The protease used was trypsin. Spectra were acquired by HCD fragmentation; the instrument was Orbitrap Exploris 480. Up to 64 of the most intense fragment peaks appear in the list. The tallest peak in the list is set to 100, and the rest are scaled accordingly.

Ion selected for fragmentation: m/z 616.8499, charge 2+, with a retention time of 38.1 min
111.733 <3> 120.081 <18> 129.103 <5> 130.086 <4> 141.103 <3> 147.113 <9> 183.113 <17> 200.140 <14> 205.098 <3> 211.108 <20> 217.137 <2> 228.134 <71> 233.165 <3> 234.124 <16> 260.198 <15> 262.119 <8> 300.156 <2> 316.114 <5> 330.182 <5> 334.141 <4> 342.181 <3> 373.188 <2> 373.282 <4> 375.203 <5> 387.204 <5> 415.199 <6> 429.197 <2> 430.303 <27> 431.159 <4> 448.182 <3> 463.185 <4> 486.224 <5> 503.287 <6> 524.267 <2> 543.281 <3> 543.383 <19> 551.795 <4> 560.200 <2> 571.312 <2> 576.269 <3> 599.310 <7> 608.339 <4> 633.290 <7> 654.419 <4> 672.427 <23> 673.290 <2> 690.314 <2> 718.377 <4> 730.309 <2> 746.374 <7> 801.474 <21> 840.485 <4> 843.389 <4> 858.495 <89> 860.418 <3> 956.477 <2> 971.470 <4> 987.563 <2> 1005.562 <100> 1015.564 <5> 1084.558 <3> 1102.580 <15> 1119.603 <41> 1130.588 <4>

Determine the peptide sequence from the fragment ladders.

Neutral mass 1231.685 Da (precursor m/z 616.8499, 2+).

For the y series, read from the C-terminus and start from water plus a proton (19.018):
y1 147.113: +128.095 = K
y2 260.198: +113.085 = L/I
y3 373.282: +113.084 = L/I
y4 430.303: +57.021 = G
y5 543.383: +113.080 = L/I
y6 672.427: +129.044 = E
y7 801.474: +129.047 = E
y8 858.495: +57.021 = G
y9 1005.562: +147.067 = F
y10 1119.603: +114.041 = N
Difference between MH+ and the last y ion: 113.09 = L/I

Series: b; read from: N-terminus; start: a proton (1.007):
b2 228.134: +227.127 = a gap consistent with A + R, or L/I + N, or Q + V
b3 375.203: +147.069 = F
b? 690.314: +315.111 = a gap consistent with E + W
b? 860.418: +170.104 = a gap consistent with A + V, or G + L/I
Spacing between the final b ion and MH+ minus water: 354.26 = a gap of unknown composition

We match the spectrum to INFGEEIGILK, calculated mass 1231.681 Da. The masses do not tell L from I, so that choice is not read from the ladders.

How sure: 99%
Labelled peaks:
ion	m/z
y9	1005.562
y8	858.495
b2	228.134
y10	1119.603
y4	430.303
y6	672.427
y7	801.474
b2-17	211.108
y5	543.383
F immonium	120.081
int(NF-28)	234.124
y10-17	1102.580
y2	260.198
a2	200.140
y1	147.113
int(NF)	262.119
y9^2+	503.287
b4-17	415.199
y1-18	129.103
int(GEE)	316.114
b3	375.203
y3	373.282
y10-17^2+	551.795
y8-18	840.485
int(FGEE)	463.185
y1-17	130.086
b8-17	843.389
int(FGE)	334.141
y6-18	654.419
prec-17^2+	608.339
int(FG)	205.098
b8	860.418
int(NFGE)	448.182
int(EIG)	300.156
int(GEEI)	429.197
b9-17	956.477
b6-17	673.290
b6	690.314
y9-18	987.563